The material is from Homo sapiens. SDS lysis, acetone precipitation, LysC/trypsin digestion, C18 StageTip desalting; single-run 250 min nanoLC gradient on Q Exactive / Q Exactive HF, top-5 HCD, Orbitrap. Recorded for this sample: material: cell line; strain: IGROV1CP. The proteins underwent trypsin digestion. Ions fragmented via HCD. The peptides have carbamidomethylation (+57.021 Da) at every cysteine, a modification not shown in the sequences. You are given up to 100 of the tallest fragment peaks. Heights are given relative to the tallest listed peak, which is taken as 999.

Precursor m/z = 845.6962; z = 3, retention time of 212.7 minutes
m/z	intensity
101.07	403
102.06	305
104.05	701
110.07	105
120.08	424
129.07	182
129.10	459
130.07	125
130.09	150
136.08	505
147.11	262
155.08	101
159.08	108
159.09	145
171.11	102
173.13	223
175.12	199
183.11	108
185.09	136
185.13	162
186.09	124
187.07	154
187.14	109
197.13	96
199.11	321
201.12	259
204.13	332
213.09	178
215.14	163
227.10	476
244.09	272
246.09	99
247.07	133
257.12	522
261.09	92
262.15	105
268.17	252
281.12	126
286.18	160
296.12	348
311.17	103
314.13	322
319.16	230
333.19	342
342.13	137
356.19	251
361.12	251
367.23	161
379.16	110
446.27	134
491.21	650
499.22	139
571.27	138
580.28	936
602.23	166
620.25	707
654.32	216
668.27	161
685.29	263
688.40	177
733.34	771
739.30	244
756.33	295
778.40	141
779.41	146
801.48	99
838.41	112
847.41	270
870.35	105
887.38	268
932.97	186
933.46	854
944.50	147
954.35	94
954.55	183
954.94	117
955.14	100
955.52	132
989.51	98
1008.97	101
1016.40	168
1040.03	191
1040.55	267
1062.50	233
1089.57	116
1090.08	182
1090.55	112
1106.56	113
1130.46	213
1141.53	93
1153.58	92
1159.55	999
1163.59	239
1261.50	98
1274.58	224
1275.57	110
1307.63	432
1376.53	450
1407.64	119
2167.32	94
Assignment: APSENWAMEGGMDPESLLEGDDGK (secure, 99%)
Formula: C105H159N27O42S2
Share of listed intensity explained: 60%
Backbone bonds with an ion: 15 of 23
Order not shown by the fragments: A1-N5, E9-G11, S16-L17, G20-D21
Interpreted peaks:
102.06  imm E
104.05  imm M
129.10  y1-H2O
130.09  y1-NH3
147.11  y1
159.08  int. EG-CO
159.09  imm W
173.13  int. SL-CO
183.11  int. SL-H2O
185.09  int. PS
187.07  int. EG
199.11  int. PE-CO
201.12  int. SL
204.13  y2
213.09  int. DP
227.10  int. PE
244.09  int. EN
246.09  int. GGM
247.07  int. MD
261.09  int. ME
296.12  int. PSE-H2O
314.13  int. PSE
319.16  y3
342.13  int. DPE
361.12  int. GGMD
491.21  y5
499.22  b5
571.27  y11-H2O++
580.28  y11++
602.23  y6-H2O
620.25  y6
668.27  b6-NH3
685.29  b6
733.34  y7
739.30  b7-NH3
756.33  b7
870.35  b8-NH3
887.38  b8
933.46  y9
1062.50  y10
1130.46  b11
1141.53  y11-H2O
1159.55  y11
1261.50  b12
1274.58  y12
1376.53  b13